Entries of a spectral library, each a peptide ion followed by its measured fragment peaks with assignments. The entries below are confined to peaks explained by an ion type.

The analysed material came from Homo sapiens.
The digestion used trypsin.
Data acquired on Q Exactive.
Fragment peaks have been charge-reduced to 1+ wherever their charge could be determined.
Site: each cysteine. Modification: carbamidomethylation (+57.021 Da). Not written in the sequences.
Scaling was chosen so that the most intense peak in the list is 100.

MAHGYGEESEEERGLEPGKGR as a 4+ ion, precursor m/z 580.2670
175.1189	5	y1
187.0713	7	internal GE
193.0965	12	internal GY-CO
195.0878	3	internal HG
199.0713	5	internal ES-H2O
217.0822	5	internal ES
221.0919	2	internal GY
232.1398	6	y2
313.1744	2	y6-H2O(2+)
322.1333	7	b3-H2O
340.1430	16	b3
360.2366	4	y3
397.1648	5	b4
417.2570	27	y4
485.2820	4	y9(2+)
514.3098	100	y5
560.2296	5	b5
605.3210	5	y11-H2O(2+)
617.2546	7	b6
746.2947	10	b7
777.8762	4	y14-H2O(2+)
838.3564	6	b15(2+)
875.3388	4	b8
879.9139	15	y16(2+)
902.8790	5	b16(2+)
1098.6041	14	y10
1227.6410	27	y11
1338.6791	8	y12-H2O
1356.6884	21	y12
1425.7142	7	y13-H2O
1443.7167	49	y13
1572.7596	16	y14
1740.8184	4	y16-H2O
2115.9673	8	y19
Assignment confidence: 0.99

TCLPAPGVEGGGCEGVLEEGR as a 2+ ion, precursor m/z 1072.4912
175.1191	8	y1
232.1411	5	y2
262.0855	60	b2
361.1836	10	y3
375.1698	23	b3
383.1918	10	internal PGVE
472.2223	7	b4
490.2224	5	y4
759.3983	10	y7
1219.5367	24	y12
1348.5872	16	y13
1601.7252	100	y16
1769.7964	26	y18
Assignment confidence: 0.99

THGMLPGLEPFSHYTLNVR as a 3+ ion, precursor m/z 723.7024
155.0813	23	internal PG
161.0739	4	internal GM-CO
167.0927	22	internal HG-CO
175.1188	15	y1
189.0688	12	internal GM
195.0878	47	internal HG
207.1126	11	internal FS-CO
211.1205	9	a2
217.1332	12	internal PF-CO
221.1030	6	b2-H2O
235.1057	3	internal FS
239.1135	96	b2
243.1333	5	internal LE
245.1287	6	internal PF
268.1640	23	internal LPG
296.1351	37	b3
326.1272	5	internal HGM
388.2315	3	y3
397.2081	33	internal PGLE
399.1801	6	a4
427.1768	32	b4
439.2147	5	internal HGML
451.7464	4	y7(2+)
501.3113	4	y4
512.2651	4	a5
540.2588	31	b5
602.3616	24	y5
694.3307	5	b7
765.4230	37	y6
779.4238	3	a8
807.4193	6	b8
902.4879	19	y7
989.5107	28	y8
1136.5996	5	y9
1233.6371	100	y10
1629.8387	40	y14
2169.0884	10	parent
Assignment confidence: 0.99